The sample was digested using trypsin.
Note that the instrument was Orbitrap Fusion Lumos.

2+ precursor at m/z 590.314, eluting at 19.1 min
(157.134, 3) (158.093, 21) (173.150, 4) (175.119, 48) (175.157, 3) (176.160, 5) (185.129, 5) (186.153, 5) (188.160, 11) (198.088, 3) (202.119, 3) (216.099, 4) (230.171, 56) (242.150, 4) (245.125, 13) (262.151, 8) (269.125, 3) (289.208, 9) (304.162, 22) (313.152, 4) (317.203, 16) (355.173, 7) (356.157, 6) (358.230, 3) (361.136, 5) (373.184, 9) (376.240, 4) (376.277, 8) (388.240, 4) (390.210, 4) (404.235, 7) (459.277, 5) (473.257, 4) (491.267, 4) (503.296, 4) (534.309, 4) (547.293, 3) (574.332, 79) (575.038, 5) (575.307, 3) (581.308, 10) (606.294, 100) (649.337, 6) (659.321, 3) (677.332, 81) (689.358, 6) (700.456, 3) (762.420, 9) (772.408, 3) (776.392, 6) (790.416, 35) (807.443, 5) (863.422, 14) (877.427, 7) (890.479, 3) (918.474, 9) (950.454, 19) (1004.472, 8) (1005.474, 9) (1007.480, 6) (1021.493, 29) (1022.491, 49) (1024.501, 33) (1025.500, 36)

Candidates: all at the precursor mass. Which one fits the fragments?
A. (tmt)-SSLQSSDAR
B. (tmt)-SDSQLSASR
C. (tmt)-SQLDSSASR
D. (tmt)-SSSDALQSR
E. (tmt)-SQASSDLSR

Choose D, (tmt)-SSSDALQSR. Matched b and y ions: 5 for A, 5 for B, 5 for C, 15 for D and 5 for E.

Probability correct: 99%
Fragment annotation: internal-AL-CO (157.134) | y1-NH3 (158.093) | y1 (175.119) | internal-AL (185.129) | internal-QS-H2O (198.088) | internal-QS (216.099) | cleaved tag (230.171) | internal-LQ (242.150) | y2-NH3 (245.125) | y2 (262.151) | a1 (289.208) | b1 (317.203) | internal-SSDA (361.136) | y3-NH3 (373.184) | a2 (376.240) | y3 (390.210) | b2 (404.235) | b3-H2O (473.257) | b3 (491.267) | y4 (503.296) | y5 (574.332) | precursor-H2O^2 (581.308) | b4 (606.294) | a5 (649.337) | b5-H2O (659.321) | b5 (677.332) | y6 (689.358) | a6 (762.420) | b6-H2O (772.408) | y7 (776.392) | b6 (790.416) | y8 (863.422) | a7 (890.479) | b7 (918.474)